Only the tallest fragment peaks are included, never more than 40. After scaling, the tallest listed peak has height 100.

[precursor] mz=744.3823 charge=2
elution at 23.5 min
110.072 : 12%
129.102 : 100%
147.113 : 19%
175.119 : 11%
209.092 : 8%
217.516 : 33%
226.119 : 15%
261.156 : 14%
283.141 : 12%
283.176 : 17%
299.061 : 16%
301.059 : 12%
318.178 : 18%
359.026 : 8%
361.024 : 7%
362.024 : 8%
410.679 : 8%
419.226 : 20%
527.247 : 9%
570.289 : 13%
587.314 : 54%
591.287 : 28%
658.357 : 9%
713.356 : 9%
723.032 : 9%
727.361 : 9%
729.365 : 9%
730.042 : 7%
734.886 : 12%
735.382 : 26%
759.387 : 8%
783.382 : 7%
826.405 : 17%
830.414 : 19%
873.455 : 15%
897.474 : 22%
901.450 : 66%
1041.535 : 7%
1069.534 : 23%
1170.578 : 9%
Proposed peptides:
  YVGRDPAAAPATGNK - 99%
Mods: none | Chemical formula: C64H102N20O21 | Calculated mass: 1486.7528 Da | Mass error: -1.9 ppm | Matched intensity: 64% | Cleavages seen: 8 of 14 | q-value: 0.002 | Protein match: 2-oxoglutarate dehydrogenase-like, mitochondrial (Ogdhl, E9Q7L0) | Protein positions: 990-1004 | Protein's organism: Mus musculus | Precursor neutral mass: 1486.750 Da | Specificity: one end was not made by the enzyme | Residues whose order the peaks leave open: Y1-D5, P6-A7, P10-A11
Peak assignments:
y1	147.113
y2	261.156
y3	318.178
y4	419.226
y6	587.314
y7	658.357
y10	897.474
b5	591.287
b7	759.387
b8	830.414
b9	901.450
b11	1069.534
b12	1170.578
y1-H2O	129.102
y6-NH3	570.289
a9	873.455
p-H2O²⁺	735.382

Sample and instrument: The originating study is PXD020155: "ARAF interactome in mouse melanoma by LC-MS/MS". In terms of species, the sample is from Mus musculus. Recorded for this sample: strain: NRAS-mutated mouse melanoma cells; material: cultured melanoma cells; medium: HAM F-12 with 10% fetal bovine serum; extract: anti-ARAF immunoprecipitation, on-bead tryptic digest. Digestion: trypsin. The mass spectrometer used was Q Exactive HF-X, with HCD as the fragmentation method.